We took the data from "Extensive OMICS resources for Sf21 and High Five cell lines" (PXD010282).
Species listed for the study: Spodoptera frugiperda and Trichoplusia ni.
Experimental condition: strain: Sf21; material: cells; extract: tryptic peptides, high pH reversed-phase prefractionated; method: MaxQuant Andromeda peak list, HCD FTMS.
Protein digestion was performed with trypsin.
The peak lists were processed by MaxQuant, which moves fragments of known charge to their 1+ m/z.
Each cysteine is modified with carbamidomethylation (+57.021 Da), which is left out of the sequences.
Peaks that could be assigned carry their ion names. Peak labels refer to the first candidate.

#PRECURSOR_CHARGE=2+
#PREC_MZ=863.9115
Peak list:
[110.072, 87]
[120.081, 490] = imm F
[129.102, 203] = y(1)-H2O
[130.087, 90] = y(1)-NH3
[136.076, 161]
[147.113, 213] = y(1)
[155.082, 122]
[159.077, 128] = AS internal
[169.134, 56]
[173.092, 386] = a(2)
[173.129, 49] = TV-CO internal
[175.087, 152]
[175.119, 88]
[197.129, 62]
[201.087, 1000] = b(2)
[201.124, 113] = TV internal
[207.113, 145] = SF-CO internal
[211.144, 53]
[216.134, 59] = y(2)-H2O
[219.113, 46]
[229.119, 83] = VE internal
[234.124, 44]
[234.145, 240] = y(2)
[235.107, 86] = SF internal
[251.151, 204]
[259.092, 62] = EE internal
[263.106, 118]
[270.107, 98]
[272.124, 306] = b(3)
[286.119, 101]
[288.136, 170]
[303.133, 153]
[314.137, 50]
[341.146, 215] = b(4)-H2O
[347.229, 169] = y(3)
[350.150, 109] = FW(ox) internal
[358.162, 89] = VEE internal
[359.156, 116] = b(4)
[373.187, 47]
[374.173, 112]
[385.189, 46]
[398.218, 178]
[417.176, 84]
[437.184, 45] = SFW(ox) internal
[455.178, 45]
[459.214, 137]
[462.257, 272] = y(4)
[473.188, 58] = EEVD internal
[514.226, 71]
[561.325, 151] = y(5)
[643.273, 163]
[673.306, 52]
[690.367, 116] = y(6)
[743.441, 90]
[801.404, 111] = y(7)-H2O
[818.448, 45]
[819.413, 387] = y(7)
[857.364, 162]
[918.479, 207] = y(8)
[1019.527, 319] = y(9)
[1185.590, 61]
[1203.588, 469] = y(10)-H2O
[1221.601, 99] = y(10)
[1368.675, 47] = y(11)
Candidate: AEASFW(ox)TVEEVDLSK
Assignment confidence: 90%
Formula: C77H115N17O28
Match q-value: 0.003
Observed mass: 1725.808 Da
Order not fixed by the main ion series: A1-E2